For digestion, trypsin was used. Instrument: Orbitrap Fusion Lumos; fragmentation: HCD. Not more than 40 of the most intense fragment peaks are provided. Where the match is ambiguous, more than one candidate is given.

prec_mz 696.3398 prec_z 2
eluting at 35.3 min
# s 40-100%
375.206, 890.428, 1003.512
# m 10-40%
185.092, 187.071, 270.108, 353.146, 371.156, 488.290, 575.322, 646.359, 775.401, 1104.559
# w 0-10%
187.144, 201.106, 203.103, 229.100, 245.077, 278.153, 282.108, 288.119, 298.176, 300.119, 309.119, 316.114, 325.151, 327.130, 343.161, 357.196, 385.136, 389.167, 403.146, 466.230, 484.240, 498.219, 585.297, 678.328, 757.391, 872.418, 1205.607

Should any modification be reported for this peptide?
No, none.

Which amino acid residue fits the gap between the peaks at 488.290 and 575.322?
Difference 87.032, in line with serine (S) (residue mass 87.032).

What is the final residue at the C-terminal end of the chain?
The residue is lysine (K).

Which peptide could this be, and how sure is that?
- ADTTIDEASLPMK, 0.99

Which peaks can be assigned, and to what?
185.09 is int TT-H2O, 187.07 is b2+, 201.11 is int PM-CO, 203.10 is int TT, 229.10 is int PM, 245.08 is int DE, 270.11 is b3-H2O+, 278.15 is y2+, 288.12 is b3+, 298.18 is int SLP, 316.11 is int DEA, 357.20 is y3-H2O+, 371.16 is b4-H2O+, 375.21 is y3+, 389.17 is b4+, 403.15 is int DEAS, 484.24 is b5-H2O+, 488.29 is y4+, 575.32 is y5+, 646.36 is y6+, 757.39 is y7-H2O+, 775.40 is y7+, 872.42 is y8-H2O+, 890.43 is y8+, 1003.51 is y9+, 1104.56 is y10+, 1205.61 is y11+

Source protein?
serine--tRNA ligase (CTHT_0007410, G0RYP4, Chaetomium thermophilum), residues 342 to 354.

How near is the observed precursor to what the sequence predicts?
Since the calculated m/z is 696.3398, the error works out to 0.0 ppm.

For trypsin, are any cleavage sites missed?
Count: 0.

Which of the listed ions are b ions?
b2, b3 and b4.